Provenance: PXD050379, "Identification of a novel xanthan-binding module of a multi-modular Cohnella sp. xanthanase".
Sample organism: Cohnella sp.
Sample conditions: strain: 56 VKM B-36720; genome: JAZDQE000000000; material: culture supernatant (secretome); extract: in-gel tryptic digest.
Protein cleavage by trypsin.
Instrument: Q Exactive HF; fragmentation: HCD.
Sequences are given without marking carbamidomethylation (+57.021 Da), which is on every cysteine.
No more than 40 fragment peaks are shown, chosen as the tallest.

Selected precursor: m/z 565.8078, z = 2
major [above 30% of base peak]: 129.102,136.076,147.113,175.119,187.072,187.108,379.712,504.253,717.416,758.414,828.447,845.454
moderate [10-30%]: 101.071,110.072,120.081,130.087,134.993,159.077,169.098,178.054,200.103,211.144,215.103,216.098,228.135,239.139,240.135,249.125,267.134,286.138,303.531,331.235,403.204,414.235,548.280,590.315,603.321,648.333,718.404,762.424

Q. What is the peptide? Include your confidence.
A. {"ADVQGSLEALK": "99%"}

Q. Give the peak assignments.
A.
m/z 147.113: y1+
m/z 331.235: y3+
m/z 717.416: y7+
m/z 187.072: b2+
m/z 286.138: b3+
m/z 129.102: y1-H2O+
m/z 130.087: y1-NH3+
m/z 828.447: y8-NH3+
m/z 414.235: y8-H2O++
m/z 159.077: a2+
m/z 101.071: immonium Q

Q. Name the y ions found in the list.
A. y1, y3 and y7.